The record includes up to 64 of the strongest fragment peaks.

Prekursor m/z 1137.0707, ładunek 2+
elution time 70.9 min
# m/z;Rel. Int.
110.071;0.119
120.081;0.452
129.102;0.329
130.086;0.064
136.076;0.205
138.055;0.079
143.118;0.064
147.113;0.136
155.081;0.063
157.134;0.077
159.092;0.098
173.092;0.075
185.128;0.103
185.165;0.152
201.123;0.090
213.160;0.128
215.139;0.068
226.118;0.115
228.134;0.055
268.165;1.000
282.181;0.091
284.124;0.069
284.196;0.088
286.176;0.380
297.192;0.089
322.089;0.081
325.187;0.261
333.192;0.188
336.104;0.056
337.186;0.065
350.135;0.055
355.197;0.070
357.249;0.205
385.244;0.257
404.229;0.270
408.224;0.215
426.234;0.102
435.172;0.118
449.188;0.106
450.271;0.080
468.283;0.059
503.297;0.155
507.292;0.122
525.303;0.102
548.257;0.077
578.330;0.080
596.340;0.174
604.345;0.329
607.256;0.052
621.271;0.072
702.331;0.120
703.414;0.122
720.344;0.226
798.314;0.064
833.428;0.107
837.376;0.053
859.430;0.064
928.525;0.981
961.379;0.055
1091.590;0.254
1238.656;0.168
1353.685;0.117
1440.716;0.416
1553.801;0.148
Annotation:
120.081 → immonium F
129.102 → y_1-H2O+
130.086 → y_1-NH3+
136.076 → immonium Y
147.113 → y_1+
155.081 → b_2-H2O+
159.092 → immonium W
173.092 → b_2+
185.165 → int(LV-CO)
201.123 → int(IS)
213.160 → int(LV)
215.139 → int(TL)
226.118 → int(PGA)
228.134 → int(GAV)
268.165 → b_3-H2O+
286.176 → b_3+
322.089 → int(VC[+119.0041])
325.187 → int(PGAV)
333.192 → y_2+
336.104 → int(C[+119.0041]L)
350.135 → int(SDF)
357.249 → a_4+
385.244 → b_4+
404.229 → y_3+
426.234 → int(PGAVT)
435.172 → int(LVC[+119.0041])
449.188 → int(C[+119.0041]LI)
503.297 → y_4+
525.303 → int(PGAVTV)
548.257 → int(LVC[+119.0041]L)
604.345 → y_5+
607.256 → b_5+
702.331 → b_6-H2O+
703.414 → y_6+
720.344 → b_6+
833.428 → b_7+
928.525 → y_9+
1091.590 → y_10+
1238.656 → y_11+
1353.685 → y_12+
1440.716 → y_13+
1553.801 → y_14+
Possible identities:
- ATLVC[+119.0041]LISDFYPGAVTVAWK, probability 0.90
Modified residues: cysteinylation on C5
Calculated mass: 2272.1272 Da
Explained intensity: 81%

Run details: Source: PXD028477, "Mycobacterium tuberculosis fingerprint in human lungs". The study's record names Homo sapiens and Mycobacterium tuberculosis H37Rv. Conditions of this sample: material: exhaled breath condensate; extract: total protein, trypsin digest. Proteins were subjected to digestion with trypsin. Spectrometer: Q Exactive HF-X.